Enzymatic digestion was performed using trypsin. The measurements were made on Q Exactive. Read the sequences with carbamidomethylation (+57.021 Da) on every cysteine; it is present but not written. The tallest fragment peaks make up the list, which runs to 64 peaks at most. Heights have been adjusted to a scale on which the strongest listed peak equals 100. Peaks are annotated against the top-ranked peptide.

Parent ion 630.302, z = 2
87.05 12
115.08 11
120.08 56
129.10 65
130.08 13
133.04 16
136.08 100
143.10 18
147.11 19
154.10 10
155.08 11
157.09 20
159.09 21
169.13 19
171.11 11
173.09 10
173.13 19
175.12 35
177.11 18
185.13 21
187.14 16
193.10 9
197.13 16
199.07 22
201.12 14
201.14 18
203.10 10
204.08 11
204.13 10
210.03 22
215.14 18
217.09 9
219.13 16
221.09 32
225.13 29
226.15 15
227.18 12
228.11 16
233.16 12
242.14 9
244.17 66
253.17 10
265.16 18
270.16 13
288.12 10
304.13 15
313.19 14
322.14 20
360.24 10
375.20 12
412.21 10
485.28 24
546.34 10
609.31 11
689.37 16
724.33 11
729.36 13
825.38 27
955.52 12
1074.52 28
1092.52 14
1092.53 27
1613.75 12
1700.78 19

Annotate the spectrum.
129.10 is y1-H2O | 136.08 is immonium Y | 147.11 is y1 | 193.10 is a2 | 221.09 is b2 | 226.15 is y2-H2O | 244.17 is y2 | 288.12 is internal-TDA | 304.13 is b3-H2O | 322.14 is b3 | 375.20 is y3 | 609.31 is y5 | 724.33 is y6 | 825.38 is y7

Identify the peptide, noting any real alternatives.
YGTLTDAYMPK (99%)

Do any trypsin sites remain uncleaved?
Missed cleavages: none.

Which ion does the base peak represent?
Ion: immonium Y. m/z: 136.08. Corresponds to the immonium ion of tyrosine.

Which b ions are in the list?
b2 and b3.